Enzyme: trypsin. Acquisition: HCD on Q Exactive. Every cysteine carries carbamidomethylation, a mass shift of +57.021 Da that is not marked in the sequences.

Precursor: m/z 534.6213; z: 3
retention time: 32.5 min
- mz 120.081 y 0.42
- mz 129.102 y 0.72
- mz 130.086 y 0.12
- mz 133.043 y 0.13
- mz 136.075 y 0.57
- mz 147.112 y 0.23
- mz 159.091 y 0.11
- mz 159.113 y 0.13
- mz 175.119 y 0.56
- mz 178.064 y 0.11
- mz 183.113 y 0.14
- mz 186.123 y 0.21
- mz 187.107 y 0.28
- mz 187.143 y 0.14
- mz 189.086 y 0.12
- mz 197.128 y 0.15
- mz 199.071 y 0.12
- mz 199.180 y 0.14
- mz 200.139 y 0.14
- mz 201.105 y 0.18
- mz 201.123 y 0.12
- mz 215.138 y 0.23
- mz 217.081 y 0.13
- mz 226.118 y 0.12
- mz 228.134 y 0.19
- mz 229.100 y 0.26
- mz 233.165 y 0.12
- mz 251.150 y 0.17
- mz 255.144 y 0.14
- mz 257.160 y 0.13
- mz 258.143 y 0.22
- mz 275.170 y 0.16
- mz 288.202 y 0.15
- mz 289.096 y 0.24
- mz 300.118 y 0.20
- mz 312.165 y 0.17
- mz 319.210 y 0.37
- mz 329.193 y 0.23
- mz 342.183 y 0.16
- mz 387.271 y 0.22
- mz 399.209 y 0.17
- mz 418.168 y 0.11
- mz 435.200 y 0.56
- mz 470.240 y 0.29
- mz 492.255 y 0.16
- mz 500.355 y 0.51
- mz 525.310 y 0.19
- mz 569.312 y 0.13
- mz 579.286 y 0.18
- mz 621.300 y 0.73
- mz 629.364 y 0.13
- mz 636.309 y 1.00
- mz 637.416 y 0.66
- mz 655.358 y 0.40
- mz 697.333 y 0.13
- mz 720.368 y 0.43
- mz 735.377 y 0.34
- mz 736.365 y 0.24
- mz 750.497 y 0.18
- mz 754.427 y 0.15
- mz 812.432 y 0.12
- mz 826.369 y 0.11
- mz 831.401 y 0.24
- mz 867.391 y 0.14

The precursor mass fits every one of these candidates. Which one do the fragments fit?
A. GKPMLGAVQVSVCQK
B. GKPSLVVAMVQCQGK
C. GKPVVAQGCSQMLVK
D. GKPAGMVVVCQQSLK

Candidate A: GKPMLGAVQVSVCQK.

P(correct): 99%
Peaks accounted for: y1 at 147.112; y2 at 275.170; y3 at 435.200; y5 at 621.300; y6 at 720.368; b2 at 186.123; b7 at 655.358; b8 at 754.427; y1-H2O at 129.102; y1-NH3 at 130.086; y2-H2O at 257.160; y2-NH3 at 258.143; y7-NH3 at 831.401; int GAV at 228.134; int PML at 342.183; int PMLGA at 470.240; int PMLGAV at 569.312; immonium C(cam) at 133.043